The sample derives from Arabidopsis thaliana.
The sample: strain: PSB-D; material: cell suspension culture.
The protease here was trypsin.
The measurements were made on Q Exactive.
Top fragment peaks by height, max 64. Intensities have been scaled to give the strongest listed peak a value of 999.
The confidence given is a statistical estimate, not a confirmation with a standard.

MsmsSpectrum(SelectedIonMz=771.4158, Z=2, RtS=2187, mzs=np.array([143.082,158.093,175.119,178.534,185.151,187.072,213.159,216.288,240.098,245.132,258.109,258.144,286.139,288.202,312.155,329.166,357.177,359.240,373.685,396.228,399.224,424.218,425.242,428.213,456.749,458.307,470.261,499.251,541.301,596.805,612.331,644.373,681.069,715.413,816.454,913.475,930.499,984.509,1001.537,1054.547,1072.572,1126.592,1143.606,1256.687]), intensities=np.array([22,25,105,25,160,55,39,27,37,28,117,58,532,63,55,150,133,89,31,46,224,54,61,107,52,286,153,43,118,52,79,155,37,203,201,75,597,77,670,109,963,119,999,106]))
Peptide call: ADVIAAANTAADVALR (99%)
Modifications: none; Explained intensity: 86%; Taxon: Arabidopsis thaliana
Ions assigned:
| m/z | ion |
|---|---|
| 175.119 | y1 |
| 288.202 | y2 |
| 359.240 | y3 |
| 458.307 | y4 |
| 644.373 | y6 |
| 715.413 | y7 |
| 816.454 | y8 |
| 930.499 | y9 |
| 1001.537 | y10 |
| 1072.572 | y11 |
| 1143.606 | y12 |
| 1256.687 | y13 |
| 187.072 | b2 |
| 286.139 | b3 |
| 399.224 | b4 |
| 470.261 | b5 |
| 541.301 | b6 |
| 612.331 | b7 |
| 158.093 | y1-17 |
| 913.475 | y9-17 |
| 456.749 | y9-18^2 |
| 984.509 | y10-17 |
| 1126.592 | y12-17 |
| 258.144 | a3 |
| 143.082 | AA internal |
| 213.159 | VI internal |
| 258.109 | AAD internal |
| 357.177 | AADV internal |